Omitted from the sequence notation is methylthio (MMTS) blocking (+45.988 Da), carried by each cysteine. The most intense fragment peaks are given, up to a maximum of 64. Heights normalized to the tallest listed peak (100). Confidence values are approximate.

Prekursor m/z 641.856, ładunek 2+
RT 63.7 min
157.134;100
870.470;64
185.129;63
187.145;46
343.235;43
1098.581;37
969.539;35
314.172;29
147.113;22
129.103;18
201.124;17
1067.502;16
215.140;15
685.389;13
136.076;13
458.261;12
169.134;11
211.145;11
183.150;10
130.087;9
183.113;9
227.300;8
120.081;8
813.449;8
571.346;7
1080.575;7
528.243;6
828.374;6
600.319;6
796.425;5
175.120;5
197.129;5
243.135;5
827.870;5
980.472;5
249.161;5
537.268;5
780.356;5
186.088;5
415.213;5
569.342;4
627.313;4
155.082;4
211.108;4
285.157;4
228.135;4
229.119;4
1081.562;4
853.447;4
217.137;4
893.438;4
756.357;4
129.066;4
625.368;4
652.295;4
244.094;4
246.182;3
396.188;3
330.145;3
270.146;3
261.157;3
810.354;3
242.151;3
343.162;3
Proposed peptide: AIEVGQNLDPVK
Chance of being right: 0.99
Observed mass: 1281.697 Da; Residues the ladder does not order: A1-I2
Labelled peaks: 129.103: y1-H2O; 130.087: y1-NH3; 147.113: y1; 157.134: a2; 169.134: PV-CO internal; 185.129: b2; 186.088: GQ internal; 197.129: PV internal; 201.124: EV-CO internal; 211.108: EV-H2O internal; 215.140: IE-CO internal; 228.135: NL internal; 229.119: EV internal; 243.135: IE internal; 246.182: y2; 285.157: VGQ internal; 314.172: b3; 343.162: NLD internal; 343.235: y3; 458.261: y4; 571.346: y5; 685.389: y6; 796.425: y7-NH3; 813.449: y7; 853.447: y8-NH3; 870.470: y8; 969.539: y9; 1080.575: y10-H2O; 1081.562: y10-NH3; 1098.581: y10

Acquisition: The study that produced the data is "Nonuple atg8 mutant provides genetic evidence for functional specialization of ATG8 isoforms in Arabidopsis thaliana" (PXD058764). The biological source of the sample is Arabidopsis thaliana. Sample conditions: strain: Col-0; material: seedlings, 7-day-old; extract: streptavidin pull-down of biotinylated proteins, on-bead trypsin digest. Digestion of the proteins employed trypsin. The instrument in this experiment was Orbitrap Exploris 480; ions were fragmented by HCD.